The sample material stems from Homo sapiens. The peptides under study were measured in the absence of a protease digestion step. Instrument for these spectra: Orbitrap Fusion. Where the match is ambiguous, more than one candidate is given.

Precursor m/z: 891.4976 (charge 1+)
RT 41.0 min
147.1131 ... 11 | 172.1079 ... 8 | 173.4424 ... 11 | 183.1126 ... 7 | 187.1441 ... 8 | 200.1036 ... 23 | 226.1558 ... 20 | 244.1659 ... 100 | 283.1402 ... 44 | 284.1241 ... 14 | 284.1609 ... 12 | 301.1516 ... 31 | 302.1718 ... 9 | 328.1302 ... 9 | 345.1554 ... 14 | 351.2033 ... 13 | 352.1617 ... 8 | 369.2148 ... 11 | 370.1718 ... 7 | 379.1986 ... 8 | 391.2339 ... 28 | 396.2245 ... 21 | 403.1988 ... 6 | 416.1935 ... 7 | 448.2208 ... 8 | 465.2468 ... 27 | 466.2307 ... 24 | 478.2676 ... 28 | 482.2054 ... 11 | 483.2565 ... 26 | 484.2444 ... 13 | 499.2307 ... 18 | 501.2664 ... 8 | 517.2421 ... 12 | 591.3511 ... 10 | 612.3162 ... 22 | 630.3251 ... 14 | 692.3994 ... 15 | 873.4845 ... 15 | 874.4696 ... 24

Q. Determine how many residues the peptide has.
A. 8 residues long.

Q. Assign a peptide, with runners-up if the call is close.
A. QATISFPK [99%]

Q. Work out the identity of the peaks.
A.
y1	147.1131
y2	244.1659
y3	391.2339
y4	478.2676
y5	591.3511
y6	692.3994
b2	200.1036
b3	301.1516
b5	501.2664
y2-H2O	226.1558
b4-H2O	396.2245
b5-H2O	483.2565
b5-NH3	484.2444
b6-H2O	630.3251
a2	172.1079
precursor-H2O	873.4845
precursor-NH3	874.4696
int. TIS-H2O	284.1609
int. TIS	302.1718

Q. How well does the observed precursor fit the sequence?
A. That is an error of +4.7 ppm, since the calculated m/z is 891.4934.

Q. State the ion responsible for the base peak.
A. The ion y2 accounts for m/z 244.1659: the last 2 residues (PK), charge 1+.